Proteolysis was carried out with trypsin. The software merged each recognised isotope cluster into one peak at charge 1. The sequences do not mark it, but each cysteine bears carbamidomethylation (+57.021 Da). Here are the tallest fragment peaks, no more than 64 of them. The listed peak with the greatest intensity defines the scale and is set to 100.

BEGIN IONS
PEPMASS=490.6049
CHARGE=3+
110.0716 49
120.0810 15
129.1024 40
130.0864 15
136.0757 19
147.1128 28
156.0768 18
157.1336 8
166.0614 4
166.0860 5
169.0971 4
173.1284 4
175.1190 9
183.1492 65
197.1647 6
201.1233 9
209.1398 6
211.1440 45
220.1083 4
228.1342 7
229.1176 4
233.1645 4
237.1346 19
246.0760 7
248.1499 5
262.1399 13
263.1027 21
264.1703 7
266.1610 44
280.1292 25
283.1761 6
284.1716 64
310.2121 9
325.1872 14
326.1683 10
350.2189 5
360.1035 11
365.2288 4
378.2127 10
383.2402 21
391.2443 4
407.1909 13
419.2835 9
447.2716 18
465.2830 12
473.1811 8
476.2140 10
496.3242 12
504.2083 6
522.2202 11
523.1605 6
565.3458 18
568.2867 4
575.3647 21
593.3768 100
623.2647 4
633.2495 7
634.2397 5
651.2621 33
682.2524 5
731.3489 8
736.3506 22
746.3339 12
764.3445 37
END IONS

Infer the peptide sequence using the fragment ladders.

The precursor's neutral mass is 1468.793 Da, given m/z 490.6049 and charge 3+.

y ladder (C-terminus first), start = water + proton (19.018):
y1 147.1128: +128.0950 = K
y2 284.1716: +137.0588 = H
y3 383.2402: +99.0686 = V
y4 496.3242: +113.0840 = L/I
y5 593.3768: +97.0526 = P
The gap from the last y ion to the whole peptide (MH+) is 876.42, which corresponds to a gap (residues unknown)

In the b series, reading runs from the N-terminus and begins at a proton (1.007):
b? 407.1909: +406.1836 = a gap (residues unknown)
b? 522.2202: +115.0293 = D
b? 651.2621: +129.0419 = E
b? 764.3445: +113.0824 = L/I

Between the cleavages of b 764.3445 and y 593.3768, by the precursor mass: 113.09 = L/I

So far the sequence reads [406.1836 Da]DELLPLVHK, with masses in place of the unread parts. Each L may be isoleucine.

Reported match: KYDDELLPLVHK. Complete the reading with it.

- KYD: calculated 406.185, observed 406.1836
The peptide's calculated mass is 1468.793 Da.

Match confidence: 0.99
Peaks accounted for: 110.07 (imm H) | 129.10 (y1-H2O) | 130.09 (y1-NH3) | 136.08 (imm Y) | 147.11 (y1) | 183.15 (int LP-CO) | 209.14 (int VH-CO) | 211.14 (int LP) | 237.13 (int VH) | 264.17 (a2) | 266.16 (y2-H2O) | 284.17 (y2) | 310.21 (int PLV) | 350.22 (int LVH) | 360.10 (int DDE) | 365.23 (y3-H2O) | 383.24 (y3) | 407.19 (b3) | 447.27 (int PLVH) | 496.32 (y4) | 504.21 (b4-H2O) | 522.22 (b4) | 593.38 (y5) | 623.26 (a5) | 633.25 (b5-H2O) | 634.24 (b5-NH3) | 651.26 (b5) | 736.35 (a6) | 746.33 (b6-H2O) | 764.34 (b6)